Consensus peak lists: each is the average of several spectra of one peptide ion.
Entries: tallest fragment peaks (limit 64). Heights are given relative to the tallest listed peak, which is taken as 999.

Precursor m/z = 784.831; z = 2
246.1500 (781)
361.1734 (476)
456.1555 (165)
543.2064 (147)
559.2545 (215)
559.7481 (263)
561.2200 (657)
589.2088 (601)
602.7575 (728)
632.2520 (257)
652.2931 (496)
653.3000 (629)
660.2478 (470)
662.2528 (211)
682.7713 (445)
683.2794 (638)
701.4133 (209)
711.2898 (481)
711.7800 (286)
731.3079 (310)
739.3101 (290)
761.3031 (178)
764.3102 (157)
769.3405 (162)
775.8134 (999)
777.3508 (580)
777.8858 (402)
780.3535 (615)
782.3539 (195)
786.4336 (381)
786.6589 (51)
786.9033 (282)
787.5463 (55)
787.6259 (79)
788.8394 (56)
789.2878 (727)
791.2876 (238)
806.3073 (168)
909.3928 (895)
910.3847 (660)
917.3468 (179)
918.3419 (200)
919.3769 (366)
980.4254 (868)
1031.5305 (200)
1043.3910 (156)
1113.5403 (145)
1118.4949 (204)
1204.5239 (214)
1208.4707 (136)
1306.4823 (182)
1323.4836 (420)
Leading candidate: FGC(+57.02)SHAEQGSFDAR
Assignment confidence: 99%
PTMs: carbamidomethylation on C3
Share of listed intensity explained: 72%
Backbone bonds with an ion: 10 of 13
Stretches of unproven order: G9-F11, A13-R14
Matched peaks: y2 246.1500, y3 361.1734, y6 652.2931, y7 780.3535, y8 909.3928, y9 980.4254, y10²⁺ 559.2545, y11 1204.5239, y11²⁺ 602.7575, y12²⁺ 682.7713, y13²⁺ 711.2898, b5 589.2088, b6 660.2478, b7 789.2878, b8 917.3468, b11 1208.4707, b12 1323.4836, b12²⁺ 662.2528, b10-H2O 1043.3910, b12-NH3 1306.4823, a5 561.2200, a6 632.2520, a7 761.3031, prec-H2O²⁺ 775.8134, C(+57.02)SHA internal 456.1555, y10²⁺ 13C 559.7481, y12²⁺ 13C 683.2794, y13²⁺ 13C 711.7800, y8 13C 910.3847, b8 13C 918.3419

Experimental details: Sample species: Zea mays. How were the ions fragmented? By CID.